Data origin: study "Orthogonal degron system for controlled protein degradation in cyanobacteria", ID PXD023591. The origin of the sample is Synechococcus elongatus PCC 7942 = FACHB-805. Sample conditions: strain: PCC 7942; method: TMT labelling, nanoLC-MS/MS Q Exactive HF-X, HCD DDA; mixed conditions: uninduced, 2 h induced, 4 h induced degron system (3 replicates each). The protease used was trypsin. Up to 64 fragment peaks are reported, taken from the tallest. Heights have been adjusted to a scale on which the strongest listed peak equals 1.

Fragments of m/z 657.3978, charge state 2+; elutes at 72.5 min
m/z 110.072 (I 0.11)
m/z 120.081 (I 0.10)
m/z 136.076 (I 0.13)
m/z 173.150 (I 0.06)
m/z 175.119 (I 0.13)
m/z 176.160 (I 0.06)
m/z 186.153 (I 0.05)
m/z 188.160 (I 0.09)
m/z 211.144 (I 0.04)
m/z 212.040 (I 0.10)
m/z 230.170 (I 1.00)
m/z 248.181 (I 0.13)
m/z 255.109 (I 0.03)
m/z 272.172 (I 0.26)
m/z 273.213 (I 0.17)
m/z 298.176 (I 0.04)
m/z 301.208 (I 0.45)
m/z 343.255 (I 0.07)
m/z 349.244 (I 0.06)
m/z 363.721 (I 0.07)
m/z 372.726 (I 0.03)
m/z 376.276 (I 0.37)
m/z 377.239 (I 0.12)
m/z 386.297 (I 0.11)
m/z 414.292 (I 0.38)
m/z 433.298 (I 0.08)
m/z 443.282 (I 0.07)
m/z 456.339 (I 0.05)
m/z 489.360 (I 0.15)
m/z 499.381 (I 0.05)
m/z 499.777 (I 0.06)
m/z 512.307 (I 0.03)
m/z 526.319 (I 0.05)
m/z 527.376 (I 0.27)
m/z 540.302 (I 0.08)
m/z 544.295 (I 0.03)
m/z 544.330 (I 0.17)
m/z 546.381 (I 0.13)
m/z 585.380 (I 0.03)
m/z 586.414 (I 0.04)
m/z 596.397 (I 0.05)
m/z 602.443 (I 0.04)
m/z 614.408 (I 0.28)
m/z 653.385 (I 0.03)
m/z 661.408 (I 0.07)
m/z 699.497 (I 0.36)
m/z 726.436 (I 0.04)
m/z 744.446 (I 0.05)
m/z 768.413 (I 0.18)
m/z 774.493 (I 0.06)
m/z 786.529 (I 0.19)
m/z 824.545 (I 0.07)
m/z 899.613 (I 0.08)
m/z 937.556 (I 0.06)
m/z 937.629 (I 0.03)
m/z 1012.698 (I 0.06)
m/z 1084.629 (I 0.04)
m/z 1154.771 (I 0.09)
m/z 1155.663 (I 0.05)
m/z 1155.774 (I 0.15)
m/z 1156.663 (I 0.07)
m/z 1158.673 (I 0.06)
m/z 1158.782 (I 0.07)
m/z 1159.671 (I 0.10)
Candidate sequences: {"[TMT6plex]-FYLDLGK[TMT6plex]": 0.50, "[TMT6plex]-FYLDIGK[TMT6plex]": 0.50}
Mass alone cannot separate the I and L versions.
Neutral mass: 1312.781 Da
Fragment ions for the first candidate: immonium F = 120.081; immonium Y = 136.076; whole tag = 230.170; a1 = 349.244; y1 = 376.276; b1 = 377.239; y2 = 433.298; a2 = 512.307; b2 = 540.302; y3 = 546.381; b3 = 653.385; y4 = 661.408; b4 = 768.413; y5 = 774.493; y6 = 937.556
Probable co-eluting peptide: [TMT6plex]-ALLSPLLK[TMT6plex] (2+, m/z 656.95): b2 = 414.292; y2 = 489.360; b3 = 527.376; y3 = 602.443; b4 = 614.408; y4 = 699.497; y5 = 786.529; b6 = 824.545; y6 = 899.613; b7 = 937.629; y7 = 1012.698